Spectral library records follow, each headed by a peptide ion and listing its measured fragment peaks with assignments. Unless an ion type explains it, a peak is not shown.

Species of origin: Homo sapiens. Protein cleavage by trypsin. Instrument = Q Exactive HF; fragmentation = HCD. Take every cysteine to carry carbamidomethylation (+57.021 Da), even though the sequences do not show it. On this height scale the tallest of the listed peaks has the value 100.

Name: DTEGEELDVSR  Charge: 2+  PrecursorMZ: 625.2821
102.055|45 = imm. E
158.092|14 = y1-NH3+
175.119|58 = y1+
189.087|60 = a2+
199.072|70 = b2-H2O+
217.081|35 = b2+
262.151|27 = y2+
328.113|27 = b3-H2O+
361.218|30 = y3+
476.247|34 = y4+
589.336|42 = y5+
718.376|51 = y6+
847.406|19 = y7+
904.438|100 = y8+
1015.462|10 = y9-H2O+
1033.477|33 = y9+
Match probability: 0.99

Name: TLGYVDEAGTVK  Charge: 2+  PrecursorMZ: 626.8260
129.102|28 = y1-H2O+
130.086|17 = y1-NH3+
136.076|100 = imm. Y
143.118|13 = int. LG-CO
147.113|26 = y1+
171.112|6 = int. LG
187.144|93 = a2+
193.097|5 = int. GY-CO
215.139|23 = b2+
221.090|5 = int. GY
235.144|56 = int. YV-CO
263.139|17 = int. YV
272.161|13 = b3+
404.248|5 = y4+
475.286|6 = y5+
604.328|7 = y6+
719.363|12 = y7+
818.427|17 = y8+
1038.511|45 = y10+
Match probability: 0.99